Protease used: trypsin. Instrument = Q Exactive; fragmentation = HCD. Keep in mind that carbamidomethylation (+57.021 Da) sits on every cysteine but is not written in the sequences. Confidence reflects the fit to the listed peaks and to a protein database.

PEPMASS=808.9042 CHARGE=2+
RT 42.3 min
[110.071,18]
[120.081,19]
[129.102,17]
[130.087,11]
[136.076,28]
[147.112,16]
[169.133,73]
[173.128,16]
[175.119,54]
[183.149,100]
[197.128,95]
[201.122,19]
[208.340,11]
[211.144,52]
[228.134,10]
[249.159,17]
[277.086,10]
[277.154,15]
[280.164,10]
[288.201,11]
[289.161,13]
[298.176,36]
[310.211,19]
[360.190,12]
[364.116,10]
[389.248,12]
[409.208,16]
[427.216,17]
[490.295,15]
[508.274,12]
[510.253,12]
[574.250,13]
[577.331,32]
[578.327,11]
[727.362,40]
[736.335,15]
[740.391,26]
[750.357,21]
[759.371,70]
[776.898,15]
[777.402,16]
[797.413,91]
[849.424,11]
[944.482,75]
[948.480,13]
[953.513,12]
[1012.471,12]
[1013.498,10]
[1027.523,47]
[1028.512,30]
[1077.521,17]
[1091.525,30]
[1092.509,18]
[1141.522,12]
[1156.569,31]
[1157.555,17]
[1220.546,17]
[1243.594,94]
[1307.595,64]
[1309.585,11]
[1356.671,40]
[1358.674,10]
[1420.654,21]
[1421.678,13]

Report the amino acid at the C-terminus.
R, that is, arginine.

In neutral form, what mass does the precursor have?
The value is 1615.794 Da, the product of (m/z − 1.00728) and 2.

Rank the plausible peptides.
  VPLSEM[+15.9949]FGYSTTLR 99%

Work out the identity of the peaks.
| m/z | ion |
|---|---|
| 183.149 | internal-PL-CO |
| 197.128 | b2+ |
| 1243.594 | y11-CH4SO+ |
| 797.413 | y7+ |
| 944.482 | y8+ |
| 169.133 | a2+ |
| 759.371 | y13++ |
| 1307.595 | y11+ |
| 175.119 | y1+ |
| 211.144 | internal-PL |
| 1027.523 | y9-CH4SO+ |
| 1356.671 | y12-CH4SO+ |
| 298.176 | internal-PLS |
| 577.331 | y5+ |
| 1091.525 | y9+ |
| 136.076 | immonium Y |
| 740.391 | y6+ |
| 750.357 | y13-H2O++ |
| 1420.654 | y12+ |
| 120.081 | immonium F |
| 201.122 | internal-LS |
| 310.211 | b3+ |
| 1220.546 | y10+ |
| 427.216 | internal-PLSE |
| 777.402 | precursor-CH4SO++ iso1 |
| 173.128 | internal-LS-CO |
| 490.295 | y4+ |
| 776.898 | precursor-CH4SO++ |
| 574.250 | internal-PLSEM[+15.9949] |
| 389.248 | y3+ |
| 508.274 | b5-H2O+ |
| 288.201 | y2+ |
| 280.164 | internal-PLS-H2O |
| 364.116 | internal-SEM[+15.9949] |
| 277.086 | internal-EM[+15.9949] |

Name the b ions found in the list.
b2 and b3.